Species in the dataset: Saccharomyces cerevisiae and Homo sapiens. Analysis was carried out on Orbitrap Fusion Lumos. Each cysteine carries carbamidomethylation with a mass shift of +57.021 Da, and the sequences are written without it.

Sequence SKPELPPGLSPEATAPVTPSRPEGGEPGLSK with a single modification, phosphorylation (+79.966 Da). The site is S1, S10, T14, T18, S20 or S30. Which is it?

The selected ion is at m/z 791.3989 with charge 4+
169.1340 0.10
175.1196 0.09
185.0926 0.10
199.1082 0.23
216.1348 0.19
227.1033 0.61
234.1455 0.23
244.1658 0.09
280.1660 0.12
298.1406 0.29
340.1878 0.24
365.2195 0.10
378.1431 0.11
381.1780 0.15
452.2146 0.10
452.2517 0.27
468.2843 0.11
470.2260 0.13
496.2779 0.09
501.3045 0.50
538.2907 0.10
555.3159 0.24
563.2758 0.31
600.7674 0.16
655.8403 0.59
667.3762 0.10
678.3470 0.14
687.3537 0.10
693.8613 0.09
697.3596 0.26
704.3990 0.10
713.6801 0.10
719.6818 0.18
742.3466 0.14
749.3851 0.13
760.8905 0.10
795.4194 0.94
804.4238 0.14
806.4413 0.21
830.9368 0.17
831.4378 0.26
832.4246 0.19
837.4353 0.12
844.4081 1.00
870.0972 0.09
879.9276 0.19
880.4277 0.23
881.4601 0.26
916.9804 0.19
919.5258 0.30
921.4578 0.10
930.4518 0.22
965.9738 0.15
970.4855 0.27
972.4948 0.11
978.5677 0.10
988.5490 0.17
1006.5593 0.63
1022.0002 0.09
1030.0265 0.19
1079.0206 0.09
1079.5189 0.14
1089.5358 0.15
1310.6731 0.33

Site: T18. Peptide: SKPELPPGLSPEATAPVT(+79.97)PSRPEGGEPGLSK. The ion evidence from y13²⁺ at 655.8403 and y13 at 1310.6731 matches a modified T18 and not a modification on S20. For y16³⁺ at 563.2758, y16²⁺ at 844.4081 and y17²⁺ at 879.9276, T18 gives a match and placement on T14 gives none. Take y16³⁺ at 563.2758, y16²⁺ at 844.4081 and b10 at 1006.5593: this evidence fits T18 and not S10.

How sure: confident, 99%
Fragment matches: internal SP 185.0926; b2-NH3 199.1082; b2 216.1348; internal PE 227.1033; y2 234.1455; internal PEA 298.1406; internal PEL 340.1878; internal LPPG 365.2195; internal PVT(+79.97) 378.1431; internal PPGLS 452.2517; internal KPEL 468.2843; internal PEATA 470.2260; y5 501.3045; b5-NH3 538.2907; b5 555.3159; y16³⁺ 563.2758; y13²⁺ 655.8403; y14-H3PO4²⁺ 697.3596; y21³⁺ 719.6818; y16-H3PO4²⁺ 795.4194; b8 806.4413; y17-H3PO4²⁺ 830.9368; y17-H3PO4²⁺+i 831.4378; y16²⁺ 844.4081; y26³⁺ 870.0972; y17²⁺ 879.9276; y17²⁺+i 880.4277; y18-H3PO4²⁺ 881.4601; y19-H3PO4²⁺ 916.9804; b9 919.5258; y18²⁺ 930.4518; y19²⁺ 965.9738; y10 970.4855; a10 978.5677; b10-H2O 988.5490; b10 1006.5593; y21-H3PO4²⁺ 1030.0265; y21²⁺ 1079.0206; y21²⁺+i 1079.5189; y13 1310.6731